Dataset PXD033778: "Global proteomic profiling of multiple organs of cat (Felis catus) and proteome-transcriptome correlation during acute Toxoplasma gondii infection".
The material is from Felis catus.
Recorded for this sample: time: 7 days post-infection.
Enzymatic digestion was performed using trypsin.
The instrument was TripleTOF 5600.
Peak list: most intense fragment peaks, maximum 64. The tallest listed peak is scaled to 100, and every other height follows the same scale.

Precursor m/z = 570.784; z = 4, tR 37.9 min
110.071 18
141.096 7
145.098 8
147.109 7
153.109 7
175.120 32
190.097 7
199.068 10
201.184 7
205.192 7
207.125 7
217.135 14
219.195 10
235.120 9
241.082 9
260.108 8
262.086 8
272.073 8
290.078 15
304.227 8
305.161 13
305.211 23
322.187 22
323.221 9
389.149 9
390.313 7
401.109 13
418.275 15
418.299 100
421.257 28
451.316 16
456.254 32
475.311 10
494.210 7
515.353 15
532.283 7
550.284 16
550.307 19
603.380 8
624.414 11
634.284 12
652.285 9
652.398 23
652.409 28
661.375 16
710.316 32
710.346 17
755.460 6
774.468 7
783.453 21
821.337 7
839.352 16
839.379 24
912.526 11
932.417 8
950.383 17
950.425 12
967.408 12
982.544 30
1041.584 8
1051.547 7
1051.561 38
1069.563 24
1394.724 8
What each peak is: {"y1": 175.120, "y2": 322.187, "y3": 421.257, "y4": 550.307, "y5": 710.316, "y6": 839.379, "b1": 418.299, "b2": 515.353, "b3": 652.409, "b4": 783.453, "b5²⁺": 456.254, "b6": 982.544, "b7": 1069.563, "y2-NH3": 305.161, "y4-H2O": 532.283, "b7-H2O": 1051.561, "a3": 624.414, "a4": 755.460, "a7": 1041.584, "int PH-CO": 207.125, "int PH": 235.120, "int MQ": 260.108, "int C[+57.0215]EV": 389.149, "int PHMQAS": 652.285, "H immonium": 110.071, "tag ion": 305.211}
Candidates, best first:
1. [+304.2054]-LPHMQASPFQEC[+57.0215]EVFR | secure, 99%
PTMs: an iTRAQ 8-plex tag on the N-terminus and carbamidomethylation on C12
Elemental formula: C94[13C]7H154N27[15N]O28S2
Intensity explained: 59%
Bond coverage: 13 of 15
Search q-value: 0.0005
Protein match: TLDc domain-containing protein (IFI44, A0ABI7XJS9)
Position in protein: 134-149
Species: Felis catus